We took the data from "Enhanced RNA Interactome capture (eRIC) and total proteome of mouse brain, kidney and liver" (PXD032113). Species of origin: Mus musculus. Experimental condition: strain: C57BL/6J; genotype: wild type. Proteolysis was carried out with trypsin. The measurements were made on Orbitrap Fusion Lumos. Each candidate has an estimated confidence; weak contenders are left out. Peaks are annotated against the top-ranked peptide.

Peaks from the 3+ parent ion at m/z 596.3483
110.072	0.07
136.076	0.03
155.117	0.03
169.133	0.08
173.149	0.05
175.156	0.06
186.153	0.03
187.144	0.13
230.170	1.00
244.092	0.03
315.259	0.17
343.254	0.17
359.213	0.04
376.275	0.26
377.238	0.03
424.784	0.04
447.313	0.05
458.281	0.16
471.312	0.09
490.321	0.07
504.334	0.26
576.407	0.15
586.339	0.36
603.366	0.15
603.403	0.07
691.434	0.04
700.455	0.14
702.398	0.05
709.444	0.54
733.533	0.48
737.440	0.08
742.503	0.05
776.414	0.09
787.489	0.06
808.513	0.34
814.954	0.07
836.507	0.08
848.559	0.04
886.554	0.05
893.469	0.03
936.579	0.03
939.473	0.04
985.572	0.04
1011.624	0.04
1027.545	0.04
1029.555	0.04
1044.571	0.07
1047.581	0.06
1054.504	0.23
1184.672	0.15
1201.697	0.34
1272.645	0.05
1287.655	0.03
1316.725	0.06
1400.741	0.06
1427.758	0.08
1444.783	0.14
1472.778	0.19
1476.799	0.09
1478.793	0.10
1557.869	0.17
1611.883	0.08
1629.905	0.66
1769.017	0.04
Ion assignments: Y immonium (136.08); cleaved tag (230.17); a1 (315.26); b1 (343.25); y1 (376.28); y3²⁺ (424.78); b2 (471.31); b3 (586.34); y2 (733.53); b4 (776.41); y3 (848.56); b5 (939.47); y4 (1011.62); b6 (1054.50); y5-NH3 (1184.67); y5 (1201.70); y6 (1316.73); y7-NH3 (1427.76); y7 (1444.78)
Possible identities:
1. [TMT6plex]-IQDW[Trp->Kynurenin]YDK[TMT6plex]K[TMT6plex]	strong
Cleavages seen: 7 of 7
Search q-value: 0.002
Protein's organism: Homo sapiens
Observed mass: 1786.023 Da
Residues whose order the peaks leave open: none